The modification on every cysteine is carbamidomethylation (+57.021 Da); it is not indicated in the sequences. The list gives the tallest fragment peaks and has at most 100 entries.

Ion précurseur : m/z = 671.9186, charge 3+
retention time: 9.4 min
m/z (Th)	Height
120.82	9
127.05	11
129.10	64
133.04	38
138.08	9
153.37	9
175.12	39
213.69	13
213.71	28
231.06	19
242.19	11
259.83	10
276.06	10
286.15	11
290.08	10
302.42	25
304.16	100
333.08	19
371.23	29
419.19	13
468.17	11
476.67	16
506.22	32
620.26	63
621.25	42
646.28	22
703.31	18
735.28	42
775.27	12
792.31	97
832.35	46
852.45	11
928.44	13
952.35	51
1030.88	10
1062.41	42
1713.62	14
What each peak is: 175.12 (y1 +R); 304.16 (y2 +E); 419.19 (y3 +D); 506.22 (y4 +S); 620.26 (y5 +N); 735.28 (y6 +D); 792.31 (y7 +G); 952.35 (y8 +C); 476.67 (y8^2); 242.19 (b2 +KL); 371.23 (b3 +E); 646.28 (b5 +CN(deam)); 703.31 (b6 +G); 832.35 (b7 +E); 1062.41 (b9 +N(deam)D); 286.15 (y2-18); 775.27 (y7-17); 468.17 (y8-17^2); 231.06 (internal N(deam)D); 276.06 (internal CN(deam)); 290.08 (internal EC); 333.08 (internal CN(deam)G); 133.04 (immonium C(cam))
Best candidate: KLECN(deam)GEN(deam)DCGDNSDER
Posterior probability: 98%
Modifications: deamidation on N5 and deamidation on N8
Chemical formula: C74H116N24O38S2
Theoretical neutral mass: 2012.7324 Da
Bond coverage: 13 of 16
Source protein: Complement component C6 (C6, P13671)
Residues: 155-171
Taxon: Homo sapiens

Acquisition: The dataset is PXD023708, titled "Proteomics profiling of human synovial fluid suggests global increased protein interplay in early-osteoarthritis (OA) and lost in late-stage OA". Sample from Homo sapiens. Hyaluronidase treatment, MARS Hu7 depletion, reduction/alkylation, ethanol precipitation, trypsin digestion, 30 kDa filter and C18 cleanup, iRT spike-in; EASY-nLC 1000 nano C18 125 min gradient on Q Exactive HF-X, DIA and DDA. Recorded for this sample: material: synovial fluid; clinical group: knee osteoarthritis. The protease here was trypsin. Precursors were fragmented using HCD; instrument: Q Exactive HF-X.